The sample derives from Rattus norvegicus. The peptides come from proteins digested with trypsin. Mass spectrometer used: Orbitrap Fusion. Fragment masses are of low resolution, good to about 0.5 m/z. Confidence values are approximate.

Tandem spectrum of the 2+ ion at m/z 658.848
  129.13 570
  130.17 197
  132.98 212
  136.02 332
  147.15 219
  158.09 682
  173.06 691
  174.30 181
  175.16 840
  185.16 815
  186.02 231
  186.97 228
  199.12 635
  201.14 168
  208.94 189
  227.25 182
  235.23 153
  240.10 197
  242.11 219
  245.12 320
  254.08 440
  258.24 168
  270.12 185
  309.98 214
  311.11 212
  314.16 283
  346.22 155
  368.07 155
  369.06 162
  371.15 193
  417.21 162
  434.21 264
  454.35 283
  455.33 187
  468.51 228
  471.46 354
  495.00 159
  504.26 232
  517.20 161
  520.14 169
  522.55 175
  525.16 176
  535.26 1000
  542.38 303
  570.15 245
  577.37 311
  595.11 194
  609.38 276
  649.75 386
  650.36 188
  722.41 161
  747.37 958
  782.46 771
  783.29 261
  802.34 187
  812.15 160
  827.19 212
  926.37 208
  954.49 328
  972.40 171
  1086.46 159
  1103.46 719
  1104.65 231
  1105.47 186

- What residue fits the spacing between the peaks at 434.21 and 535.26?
  The residue matching the gap of 101.05 is threonine (T), residue mass 101.05.

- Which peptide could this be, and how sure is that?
  SLNRVPDTATSR (confidence 99%)

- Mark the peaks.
  158.09 [y1-NH3] | 173.06 [a2] | 175.16 [y1] | 201.14 [b2] | 245.12 [y2-NH3] | 417.21 [y4-NH3] | 434.21 [y4] | 535.26 [y5] | 542.38 [a5] | 649.75 [prec-H2O(2+)] | 747.37 [y7] | 782.46 [b7] | 783.29 [b7 isotope] | 954.49 [b9]

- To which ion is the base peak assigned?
  The ion at m/z 535.26 is y5, corresponding to the last 5 residues (TATSR), charge 1+.

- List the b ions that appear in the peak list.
  b2, b7 and b9.